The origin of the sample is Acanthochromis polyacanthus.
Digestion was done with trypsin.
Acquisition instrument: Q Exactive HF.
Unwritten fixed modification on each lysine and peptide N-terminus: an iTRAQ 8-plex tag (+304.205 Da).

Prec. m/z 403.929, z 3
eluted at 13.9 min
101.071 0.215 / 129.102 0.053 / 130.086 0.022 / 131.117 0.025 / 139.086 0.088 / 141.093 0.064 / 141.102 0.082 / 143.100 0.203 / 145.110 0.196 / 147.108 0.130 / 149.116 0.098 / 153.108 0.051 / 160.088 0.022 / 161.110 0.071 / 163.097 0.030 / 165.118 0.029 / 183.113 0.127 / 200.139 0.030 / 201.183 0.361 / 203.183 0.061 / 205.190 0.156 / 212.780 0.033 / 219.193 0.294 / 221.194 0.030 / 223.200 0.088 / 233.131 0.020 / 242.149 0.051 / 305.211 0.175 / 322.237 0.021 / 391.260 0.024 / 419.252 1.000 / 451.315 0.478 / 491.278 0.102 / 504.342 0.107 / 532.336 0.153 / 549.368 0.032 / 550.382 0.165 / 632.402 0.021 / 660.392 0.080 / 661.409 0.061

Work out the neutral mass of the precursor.
Subtract 1.00728 from the m/z and multiply the result by 3: 1208.765 Da.

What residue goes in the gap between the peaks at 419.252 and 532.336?
Delta = 113.084; match: leucine or isoleucine (L/I) (residue mass 113.084).

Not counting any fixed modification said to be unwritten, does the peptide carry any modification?
No, none.

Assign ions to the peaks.
451.315  y1+
550.382  y2+
419.252  b2+
532.336  b3+
660.392  b5+
661.409  y4-NH3+
391.260  a2+
504.342  a3+
632.402  a5+
242.149  internal LGA
305.211  cleaved tag

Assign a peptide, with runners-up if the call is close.
  GGLGAVK (good)

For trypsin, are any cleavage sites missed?
Count: 0.

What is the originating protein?
Cytidine monophosphate N-acetylneuraminic acid synthetase a (A0A3Q1FPR1), residues 242 to 248.